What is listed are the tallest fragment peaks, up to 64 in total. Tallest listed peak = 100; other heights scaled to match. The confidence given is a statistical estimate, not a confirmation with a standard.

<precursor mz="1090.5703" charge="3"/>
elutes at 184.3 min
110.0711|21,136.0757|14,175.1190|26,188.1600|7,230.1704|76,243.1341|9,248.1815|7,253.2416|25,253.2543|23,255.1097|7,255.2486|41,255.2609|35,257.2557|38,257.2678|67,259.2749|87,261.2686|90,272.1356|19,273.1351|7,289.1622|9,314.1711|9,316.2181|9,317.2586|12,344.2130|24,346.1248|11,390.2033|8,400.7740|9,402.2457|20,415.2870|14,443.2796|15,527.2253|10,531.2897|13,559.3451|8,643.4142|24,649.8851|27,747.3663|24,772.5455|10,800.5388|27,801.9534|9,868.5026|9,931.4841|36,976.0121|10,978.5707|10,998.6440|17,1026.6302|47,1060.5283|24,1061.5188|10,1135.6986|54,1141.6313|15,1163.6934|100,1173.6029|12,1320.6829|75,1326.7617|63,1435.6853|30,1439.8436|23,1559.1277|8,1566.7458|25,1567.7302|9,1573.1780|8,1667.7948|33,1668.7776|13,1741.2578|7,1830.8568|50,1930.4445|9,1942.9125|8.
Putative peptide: [TMT6plex]-NVK[TMT6plex]PEHYLYTMDFLEAISEELNR (0.99)
Modifications: a TMT 6/10/11-plex tag on the N-terminus and a TMT 6/10/11-plex tag on K3
Share of listed intensity explained: 59%
Bond coverage: 18 of 22
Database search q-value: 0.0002
Observed mass: 3268.689 Da
Residues the ladder does not order: P4-E5, M11-D12, A16-I17, S18-E19
Fragment annotation:
  1163.6934 b6
  230.1704 cleaved tag
  1320.6829 y11
  1326.7617 b7
  1135.6986 a6
  1830.8568 y15
  1026.6302 b5
  931.4841 y8
  1667.7948 y14
  800.5388 b3
  175.1190 y1
  1566.7458 y13
  344.2130 b1
  1060.5283 y9
  747.3663 y6
  1439.8436 b8
  110.0711 imm H
  402.2457 y3
  272.1356 y2-NH3
  998.6440 a5
  443.2796 b2
  415.2870 a2
  136.0757 imm Y
  531.2897 y4
  1173.6029 y10
  346.1248 internal SEE
  527.2253 internal PEHY
  772.5455 a3
  801.9534 b9(2+)
  314.1711 internal LEA
  243.1341 internal LE
  316.2181 a1
  289.1622 y2
  400.7740 b3(2+)
  390.2033 internal FLE

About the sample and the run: The sample was sourced from Mytilus galloprovincialis. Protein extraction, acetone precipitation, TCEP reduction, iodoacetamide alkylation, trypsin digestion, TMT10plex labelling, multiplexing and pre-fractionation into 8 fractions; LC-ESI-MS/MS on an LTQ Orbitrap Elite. Enzymatic digestion was performed using trypsin. The measurements were made on LTQ Orbitrap Elite.